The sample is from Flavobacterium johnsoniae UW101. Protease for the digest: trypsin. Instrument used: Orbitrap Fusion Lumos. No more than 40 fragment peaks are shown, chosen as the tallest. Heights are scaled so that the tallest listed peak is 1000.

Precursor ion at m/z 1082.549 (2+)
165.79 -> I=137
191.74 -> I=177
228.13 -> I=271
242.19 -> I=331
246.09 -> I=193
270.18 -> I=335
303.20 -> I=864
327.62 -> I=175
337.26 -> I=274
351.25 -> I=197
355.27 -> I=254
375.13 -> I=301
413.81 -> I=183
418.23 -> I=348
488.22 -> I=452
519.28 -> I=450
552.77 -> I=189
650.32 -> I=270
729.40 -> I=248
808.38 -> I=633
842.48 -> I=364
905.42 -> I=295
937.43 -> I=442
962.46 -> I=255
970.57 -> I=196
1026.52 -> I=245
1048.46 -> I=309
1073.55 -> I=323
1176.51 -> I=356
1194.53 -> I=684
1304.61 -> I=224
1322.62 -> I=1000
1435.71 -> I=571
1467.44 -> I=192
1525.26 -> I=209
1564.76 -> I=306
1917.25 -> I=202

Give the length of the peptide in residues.
Number of residues: 19.

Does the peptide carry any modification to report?
None to report.

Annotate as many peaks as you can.
303.20 is y3, 418.23 is y4, 519.28 is y5, 650.32 is y6, 808.38 is y8, 937.43 is y9, 1194.53 is y11, 1322.62 is y12, 1435.71 is y13, 1564.76 is y14, 905.42 is y16 2+, 242.19 is b2, 355.27 is b3, 729.40 is b6, 842.48 is b7, 970.57 is b8, 1048.46 is y10-NH3, 1176.51 is y11-H2O, 1304.61 is y12-H2O, 337.26 is b3-H2O, 1073.55 is precursor-H2O 2+, 228.13 is internal LN, 246.09 is internal NM, 375.13 is internal NME, 488.22 is internal LNME

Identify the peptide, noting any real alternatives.
LKLNMEIKEQEGTMTDGVK (prob. 99%)

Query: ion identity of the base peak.
That peak, m/z 1322.62, is y12: the last 12 residues (KEQEGTMTDGVK), charge 1+.